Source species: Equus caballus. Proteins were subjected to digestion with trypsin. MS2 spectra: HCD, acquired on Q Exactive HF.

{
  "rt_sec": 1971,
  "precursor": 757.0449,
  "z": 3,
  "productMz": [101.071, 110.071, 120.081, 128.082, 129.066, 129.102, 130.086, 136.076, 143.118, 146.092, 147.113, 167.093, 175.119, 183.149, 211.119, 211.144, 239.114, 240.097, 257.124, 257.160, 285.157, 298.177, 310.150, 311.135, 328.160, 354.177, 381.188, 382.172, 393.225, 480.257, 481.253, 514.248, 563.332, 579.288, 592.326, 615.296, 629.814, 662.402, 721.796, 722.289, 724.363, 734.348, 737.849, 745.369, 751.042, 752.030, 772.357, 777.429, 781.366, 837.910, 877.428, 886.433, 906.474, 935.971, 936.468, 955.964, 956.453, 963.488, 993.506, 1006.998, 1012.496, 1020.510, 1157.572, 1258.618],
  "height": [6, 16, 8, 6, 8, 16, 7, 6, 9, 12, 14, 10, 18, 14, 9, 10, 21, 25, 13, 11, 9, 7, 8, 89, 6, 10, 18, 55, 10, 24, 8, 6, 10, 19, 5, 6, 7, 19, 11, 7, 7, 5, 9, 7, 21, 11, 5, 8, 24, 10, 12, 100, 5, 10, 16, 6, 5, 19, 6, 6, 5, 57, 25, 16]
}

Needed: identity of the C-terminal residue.
The residue is arginine (R).

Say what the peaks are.
- y1, 175.12
- y3, 393.23
- y5, 563.33
- y6, 662.40
- y7, 777.43
- y8, 906.47
- y9, 963.49
- y10, 1020.51
- y11, 1157.57
- y11++, 579.29
- y12, 1258.62
- y12++, 629.81
- y14++, 737.85
- y15++, 781.37
- y16++, 837.91
- y17++, 886.43
- y18++, 935.97
- y20++, 1007.00
- b2, 257.12
- b3, 328.16
- b20++, 1012.50
- y15-H2O++, 772.36
- y17-H2O++, 877.43
- b2-H2O, 239.11
- b2-NH3, 240.10
- b3-H2O, 310.15
- b3-NH3, 311.14
- b4-H2O, 381.19
- b4-NH3, 382.17
- b5-H2O, 480.26
- b10-H2O, 993.51
- a1, 101.07
- precursor-H2O+++, 751.04
- int. PL-CO, 183.15
- int. PL, 211.14
- int. PLS, 298.18
- int. PLSSE, 514.25
- int. PLSSET, 615.30
- Imm-H, 110.07
- Imm-F, 120.08
- y18++ isotope, 936.47

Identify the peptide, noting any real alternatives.
- QQAAVPLSSETHGGEDVAVFAR	0.99

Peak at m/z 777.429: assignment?
It is y7 at m/z 777.429: the last 7 residues (DVAVFAR), charge 1+.

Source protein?
Alkaline phosphatase (F6V551), residues 497 to 518; number of other genes with the same peptide: 3.

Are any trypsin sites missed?
It has none.